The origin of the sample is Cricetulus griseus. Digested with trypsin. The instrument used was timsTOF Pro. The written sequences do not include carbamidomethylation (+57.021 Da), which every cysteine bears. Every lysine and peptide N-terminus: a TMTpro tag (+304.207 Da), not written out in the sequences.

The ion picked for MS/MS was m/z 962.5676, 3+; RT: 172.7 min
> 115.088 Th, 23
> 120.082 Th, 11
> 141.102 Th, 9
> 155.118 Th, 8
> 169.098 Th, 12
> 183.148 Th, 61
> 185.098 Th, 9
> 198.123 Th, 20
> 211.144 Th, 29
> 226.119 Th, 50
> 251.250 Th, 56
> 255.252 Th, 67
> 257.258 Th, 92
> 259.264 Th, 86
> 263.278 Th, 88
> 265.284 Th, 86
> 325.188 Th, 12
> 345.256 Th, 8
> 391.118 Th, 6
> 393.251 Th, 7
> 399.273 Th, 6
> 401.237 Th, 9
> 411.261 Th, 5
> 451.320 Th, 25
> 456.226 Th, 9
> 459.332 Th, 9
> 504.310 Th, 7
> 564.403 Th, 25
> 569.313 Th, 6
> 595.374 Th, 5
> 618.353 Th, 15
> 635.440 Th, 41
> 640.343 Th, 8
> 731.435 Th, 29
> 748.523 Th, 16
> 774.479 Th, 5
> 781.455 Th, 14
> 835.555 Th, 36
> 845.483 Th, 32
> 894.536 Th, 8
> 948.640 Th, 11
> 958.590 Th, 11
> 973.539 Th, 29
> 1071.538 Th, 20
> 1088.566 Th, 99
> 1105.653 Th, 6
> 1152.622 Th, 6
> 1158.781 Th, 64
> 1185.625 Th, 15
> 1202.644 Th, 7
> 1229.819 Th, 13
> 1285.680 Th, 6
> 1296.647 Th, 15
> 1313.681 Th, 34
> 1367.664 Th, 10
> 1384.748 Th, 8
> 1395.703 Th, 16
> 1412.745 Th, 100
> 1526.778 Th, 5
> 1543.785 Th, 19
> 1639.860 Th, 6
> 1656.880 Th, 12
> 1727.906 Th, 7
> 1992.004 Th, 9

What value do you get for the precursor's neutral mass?
2884.681 Da, i.e. (m/z − 1.00728) × 3.

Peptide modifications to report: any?
No modification to report.

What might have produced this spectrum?
GAANINQDPQVMLAPLISIALK
Probability correct: 99%

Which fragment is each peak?
internal AP-CO = 141.10, internal AP = 169.10, internal PL-CO = 183.15, internal PQ-CO = 198.12, internal PL = 211.14, internal PQ = 226.12, internal PQV = 325.19, internal PLIS = 411.26, y1 = 451.32, internal PQVM = 456.23, b3 = 504.31, y2 = 564.40, internal PQVML = 569.31, b4 = 618.35, y3 = 635.44, b5 = 731.44, y4 = 748.52, y5 = 835.56, b6 = 845.48, y6 = 948.64, b7 = 973.54, b8-NH3 = 1071.54, b8 = 1088.57, y8 = 1158.78, b9 = 1185.63, y9 = 1229.82, a10 = 1285.68, b10-NH3 = 1296.65, b10 = 1313.68, a11 = 1384.75, b11 = 1412.75, b12 = 1543.79, b13-NH3 = 1639.86, b13 = 1656.88, b14 = 1727.91

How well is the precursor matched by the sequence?
Computed m/z 962.5641, giving +3.6 ppm error.